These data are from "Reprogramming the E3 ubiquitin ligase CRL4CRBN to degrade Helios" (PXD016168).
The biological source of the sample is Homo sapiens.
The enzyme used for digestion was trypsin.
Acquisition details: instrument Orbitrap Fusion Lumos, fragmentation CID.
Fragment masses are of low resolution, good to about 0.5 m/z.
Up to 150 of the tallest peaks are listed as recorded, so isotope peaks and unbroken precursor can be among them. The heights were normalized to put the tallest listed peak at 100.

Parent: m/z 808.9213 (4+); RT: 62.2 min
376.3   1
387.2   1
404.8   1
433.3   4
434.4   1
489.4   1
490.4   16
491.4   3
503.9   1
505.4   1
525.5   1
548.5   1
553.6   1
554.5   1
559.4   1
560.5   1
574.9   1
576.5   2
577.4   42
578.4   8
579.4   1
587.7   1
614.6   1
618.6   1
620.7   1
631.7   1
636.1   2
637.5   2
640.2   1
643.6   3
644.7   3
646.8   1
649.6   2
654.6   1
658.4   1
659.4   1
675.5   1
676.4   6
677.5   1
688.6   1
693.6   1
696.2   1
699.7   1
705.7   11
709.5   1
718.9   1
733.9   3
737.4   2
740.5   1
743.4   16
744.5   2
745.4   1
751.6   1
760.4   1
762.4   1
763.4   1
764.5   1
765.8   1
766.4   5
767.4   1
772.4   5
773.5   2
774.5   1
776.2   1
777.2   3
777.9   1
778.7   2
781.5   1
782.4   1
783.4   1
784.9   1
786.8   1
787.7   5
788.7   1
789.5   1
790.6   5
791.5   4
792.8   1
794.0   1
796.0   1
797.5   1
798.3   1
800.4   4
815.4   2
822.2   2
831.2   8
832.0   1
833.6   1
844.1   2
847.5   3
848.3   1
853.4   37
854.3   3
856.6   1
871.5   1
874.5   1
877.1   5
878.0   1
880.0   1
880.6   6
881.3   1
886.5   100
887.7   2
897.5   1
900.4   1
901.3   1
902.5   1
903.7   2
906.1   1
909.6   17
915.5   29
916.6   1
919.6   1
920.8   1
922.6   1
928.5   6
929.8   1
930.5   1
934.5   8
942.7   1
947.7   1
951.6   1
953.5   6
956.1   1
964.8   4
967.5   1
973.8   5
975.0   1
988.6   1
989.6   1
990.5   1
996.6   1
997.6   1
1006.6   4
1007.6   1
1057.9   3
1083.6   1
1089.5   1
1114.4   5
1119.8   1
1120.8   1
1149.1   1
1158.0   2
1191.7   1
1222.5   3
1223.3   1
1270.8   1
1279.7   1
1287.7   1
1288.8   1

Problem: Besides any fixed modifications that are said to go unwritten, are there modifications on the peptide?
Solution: The answer is yes: a TMT 6/10/11-plex tag on the N-terminus and a TMT 6/10/11-plex tag on K29.

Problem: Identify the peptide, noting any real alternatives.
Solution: [+229.1629]-STSFRPGSVGSGHSSPTSPALSENVSGGK[+229.1629] (confidence 0.99)

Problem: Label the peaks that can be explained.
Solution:
433.3 → y2
434.4 → y2 M+1
490.4 → y3
491.4 → y3 M+1
577.4 → y4
578.4 → y4 M+1
676.4 → y5
677.5 → y5 M+1
705.7 → b20³⁺
743.4 → b21³⁺
790.6 → y6
853.4 → b24³⁺
886.5 → b25³⁺
915.5 → b26³⁺
934.5 → b27³⁺ or a7
1006.6 → y8
1007.6 → y8 M+1

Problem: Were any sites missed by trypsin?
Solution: There are none.

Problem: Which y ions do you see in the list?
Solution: y2, y3, y4, y5, y6 and y8.

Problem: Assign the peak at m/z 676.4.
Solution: m/z 676.4 = y5; the last 5 residues (VSGGK), charge 1+.